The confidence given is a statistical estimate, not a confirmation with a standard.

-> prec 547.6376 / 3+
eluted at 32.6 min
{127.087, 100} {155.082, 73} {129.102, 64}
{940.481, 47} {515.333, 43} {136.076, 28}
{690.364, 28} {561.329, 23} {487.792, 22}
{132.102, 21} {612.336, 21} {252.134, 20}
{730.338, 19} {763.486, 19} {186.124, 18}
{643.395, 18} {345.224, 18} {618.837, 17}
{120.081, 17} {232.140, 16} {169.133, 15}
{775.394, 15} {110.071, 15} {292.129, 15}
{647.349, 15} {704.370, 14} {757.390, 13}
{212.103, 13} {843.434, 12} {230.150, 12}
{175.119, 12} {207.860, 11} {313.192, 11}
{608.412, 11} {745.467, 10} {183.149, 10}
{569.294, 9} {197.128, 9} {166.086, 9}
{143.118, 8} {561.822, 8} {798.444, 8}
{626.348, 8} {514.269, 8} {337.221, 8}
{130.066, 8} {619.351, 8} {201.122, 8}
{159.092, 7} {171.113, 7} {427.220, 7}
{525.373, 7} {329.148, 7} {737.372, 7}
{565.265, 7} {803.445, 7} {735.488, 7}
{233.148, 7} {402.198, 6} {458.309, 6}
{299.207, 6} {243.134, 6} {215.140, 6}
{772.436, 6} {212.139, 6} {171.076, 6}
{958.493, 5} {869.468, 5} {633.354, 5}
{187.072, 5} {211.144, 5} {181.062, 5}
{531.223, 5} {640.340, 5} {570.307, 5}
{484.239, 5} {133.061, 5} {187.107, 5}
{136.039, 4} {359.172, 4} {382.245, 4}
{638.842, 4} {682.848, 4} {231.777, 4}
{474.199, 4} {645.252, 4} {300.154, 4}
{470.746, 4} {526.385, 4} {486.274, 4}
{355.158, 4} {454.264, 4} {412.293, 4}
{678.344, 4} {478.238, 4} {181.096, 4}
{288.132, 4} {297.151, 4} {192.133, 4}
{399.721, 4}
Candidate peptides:
1. TKPVSGLDAEQGLLGR [almost certain, 99%]
Formula: C70H121N21O24
Calculated monoisotopic mass: 1639.8893 Da
Share of listed intensity explained: 18%
Backbone bonds with an ion: 10 of 15
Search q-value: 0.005
Precursor neutral mass: 1639.891 Da
Residues the ladder does not order: T1-K2, P3-L7
Annotation:
- 175.119: y1
- 212.139: b2-H2O
- 230.150: b2
- 232.140: y2
- 299.207: a3
- 345.224: y3
- 399.721: b8(2+)
- 458.309: y4
- 470.746: y9-H2O(2+)
- 515.333: y5
- 640.340: b13-NH3(2+)
- 643.395: y6
- 772.436: y7
- 798.444: b8
- 869.468: b9
- 940.481: y9-H2O
- 958.493: y9

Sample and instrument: Cleaved with trypsin. The mass spectrometer used was Q Exactive, with HCD as the fragmentation method.